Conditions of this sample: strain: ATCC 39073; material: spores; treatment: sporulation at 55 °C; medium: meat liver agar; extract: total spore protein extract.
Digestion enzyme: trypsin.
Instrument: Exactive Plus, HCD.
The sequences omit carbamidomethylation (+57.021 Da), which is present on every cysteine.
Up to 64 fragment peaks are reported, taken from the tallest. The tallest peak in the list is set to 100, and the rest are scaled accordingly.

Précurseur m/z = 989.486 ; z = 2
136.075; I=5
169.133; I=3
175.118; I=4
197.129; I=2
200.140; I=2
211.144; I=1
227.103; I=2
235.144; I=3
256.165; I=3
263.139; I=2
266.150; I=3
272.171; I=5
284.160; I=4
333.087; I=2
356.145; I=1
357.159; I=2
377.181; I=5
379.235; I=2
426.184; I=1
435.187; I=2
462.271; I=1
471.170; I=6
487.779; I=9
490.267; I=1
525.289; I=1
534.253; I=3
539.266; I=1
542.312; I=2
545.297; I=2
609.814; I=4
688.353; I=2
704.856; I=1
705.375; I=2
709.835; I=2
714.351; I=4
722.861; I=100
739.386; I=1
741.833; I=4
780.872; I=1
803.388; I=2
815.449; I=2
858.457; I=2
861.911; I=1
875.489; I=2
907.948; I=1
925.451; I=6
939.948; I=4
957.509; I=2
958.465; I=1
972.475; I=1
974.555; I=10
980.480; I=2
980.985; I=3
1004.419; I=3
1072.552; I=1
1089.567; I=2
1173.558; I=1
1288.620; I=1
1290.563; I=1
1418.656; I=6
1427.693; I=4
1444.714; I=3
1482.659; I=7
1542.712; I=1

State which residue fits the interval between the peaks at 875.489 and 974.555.
It works out to 99.066, which fits valine (V) (residue mass 99.068).

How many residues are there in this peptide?
Residue count: 18.

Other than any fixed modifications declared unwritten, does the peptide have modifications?
No reportable modification.

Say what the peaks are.
y1 +R: 175.118
y2 +P: 272.171
y5 +GGR: 542.312
y6 +Y: 705.375
y8 +GI: 875.489
y9 +V: 974.555
y9++: 487.779
y10 +D: 1089.567
y10++: 545.297
y11++ +E: 609.814
y13 +PE: 1444.714
y13++: 722.861
y15++ +YD: 861.911
y17++ +GV: 939.948
b3 +VGV: 256.165
b5 +YD: 534.253
b9: 1004.419
y5-NH3: 525.289
y6-NH3: 688.353
y8-NH3: 858.457
y10-NH3: 1072.552
y13-NH3: 1427.693
y13-NH3++: 714.351
y14-NH3: 1542.712
b13-H2O: 1418.656
precursor-H2O++: 980.480
internal-PE: 227.103
internal-VY-CO: 235.144
internal-VY: 263.139
internal-PEE: 356.145
internal-GVYD: 435.187
internal-DPEE: 471.170
Y immonium: 136.075
precursor-H2O++ 13C: 980.985

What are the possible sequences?
VGVYDPEEDVGIYGGRPR
How sure: very high

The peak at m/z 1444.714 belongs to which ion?
The m/z 1444.714 peak is y13, meaning the last 13 residues (PEEDVGIYGGRPR), charge 1+.